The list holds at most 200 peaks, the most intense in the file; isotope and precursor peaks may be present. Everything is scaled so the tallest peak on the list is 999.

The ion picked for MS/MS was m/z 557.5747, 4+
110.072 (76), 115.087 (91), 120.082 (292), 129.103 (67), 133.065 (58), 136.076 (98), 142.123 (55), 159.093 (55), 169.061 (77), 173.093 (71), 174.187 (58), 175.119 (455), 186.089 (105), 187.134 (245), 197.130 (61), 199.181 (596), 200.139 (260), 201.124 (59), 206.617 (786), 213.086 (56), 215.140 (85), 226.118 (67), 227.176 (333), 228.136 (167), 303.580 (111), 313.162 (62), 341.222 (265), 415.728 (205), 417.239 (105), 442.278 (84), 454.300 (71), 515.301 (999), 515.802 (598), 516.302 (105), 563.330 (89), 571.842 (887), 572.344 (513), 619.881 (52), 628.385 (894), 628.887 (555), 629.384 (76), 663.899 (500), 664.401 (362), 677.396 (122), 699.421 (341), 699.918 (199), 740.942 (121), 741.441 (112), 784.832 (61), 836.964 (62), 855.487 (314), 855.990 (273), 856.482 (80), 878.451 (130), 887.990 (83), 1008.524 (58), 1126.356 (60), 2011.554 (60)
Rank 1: ILNITQM[Oxidation]AALLGQQSIRGKR (99%)
Formula: C95H171N31O28S
Theoretical neutral mass: 2226.2631 Da
Precursor mass error: +3.0 ppm
Intensity explained: 67%
Bond coverage: 10 of 19
Residues whose order the peaks leave open: Q6-M7, G12-K19
Peak assignments: 175.119 is y1; 186.089 is GQ internal; 197.130 is IT-H2O internal; 199.181 is a2; 200.139 is LN-CO internal; 201.124 is SI internal; 215.140 is IT internal; 227.176 is b2; 228.136 is LN internal; 341.222 is b3; 454.300 is b4; 515.301 is y9²⁺; 515.802 is y9²⁺+i; 516.302 is y9²⁺+2i; 563.330 is y10-NH3²⁺; 571.842 is y10²⁺; 572.344 is y10²⁺+i; 619.881 is y11-NH3²⁺; 628.385 is y11²⁺; 628.887 is y11²⁺+i; 629.384 is y11²⁺+2i; 663.899 is y12²⁺; 664.401 is y12²⁺+i; 699.421 is y13²⁺; 699.918 is y13²⁺+i; 836.964 is y15²⁺

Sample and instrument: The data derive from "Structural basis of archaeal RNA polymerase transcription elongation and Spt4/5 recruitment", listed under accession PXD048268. This one is from Pyrococcus furiosus. Recorded for this sample: material: His-tag affinity eluate from cell lysate; genotype: His-tagged rpoD (RNA polymerase subunit D); treatment: pulldown bait: His-tagged RNA polymerase; time: 12 hours growth; medium: half-strength SME with yeast extract, peptone, pyruvate; setting: 95 °C, anaerobic. Enzyme: trypsin. The experiment used Q Exactive HF as its mass spectrometer.